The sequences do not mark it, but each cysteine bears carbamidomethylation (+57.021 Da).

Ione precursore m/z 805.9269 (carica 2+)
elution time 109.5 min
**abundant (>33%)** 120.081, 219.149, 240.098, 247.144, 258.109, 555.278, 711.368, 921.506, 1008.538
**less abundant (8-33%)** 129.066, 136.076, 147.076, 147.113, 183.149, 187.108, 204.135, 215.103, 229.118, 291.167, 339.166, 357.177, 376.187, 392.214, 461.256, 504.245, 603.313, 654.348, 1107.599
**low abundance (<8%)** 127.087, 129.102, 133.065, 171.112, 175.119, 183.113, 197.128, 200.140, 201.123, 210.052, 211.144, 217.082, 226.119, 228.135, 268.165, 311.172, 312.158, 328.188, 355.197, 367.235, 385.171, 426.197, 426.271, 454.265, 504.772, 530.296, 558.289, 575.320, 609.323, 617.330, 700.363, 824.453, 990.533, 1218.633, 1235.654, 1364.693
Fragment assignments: y1 (147.113), y2 (204.135), y3 (291.167), y4 (392.214), y5 (555.278), y6 (654.348), y7 (711.368), y8 (824.453), y9 (921.506), y9^2 (461.256), y10 (1008.538), y10^2 (504.772), y11 (1107.599), y12 (1235.654), b2 (247.144), b3 (376.187), b4 (504.245), b5 (603.313), y1-H2O (129.102), y2-NH3 (187.108), y10-H2O (990.533), y12-NH3 (1218.633), a2 (219.149), a5 (575.320), internal IG (171.112), internal PI-CO (183.149), internal QV-CO (200.140), internal VE-CO (201.123), internal PI (211.144), internal QV (228.135), internal VE (229.118), internal EQ-H2O (240.098), internal EQ (258.109), internal PIG (268.165), internal VEQ-H2O (339.166), internal SPIG (355.197), internal VEQ (357.177), internal PIGV (367.235), internal PIGVY (530.296), F immonium (120.081), Y immonium (136.076)
Proposed sequence: FVEQVSPIGVYTSGK, firm, 99%
Modified residues: none
Precursor mass error: +2.5 ppm
Cleavages seen: 13 of 14
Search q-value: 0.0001
From protein: DNA replication licensing factor mcm-5 (mcm-5, Q21902)
Position in protein: 392-406
Organism: Caenorhabditis elegans
Observed mass: 1609.839 Da
Residues the ladder does not order: F1-V2

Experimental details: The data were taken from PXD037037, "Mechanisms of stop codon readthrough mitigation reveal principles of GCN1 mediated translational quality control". Species listed for the study: Caenorhabditis elegans and Homo sapiens. The protease used was trypsin. Instrument: Q Exactive HF (fragmentation by HCD).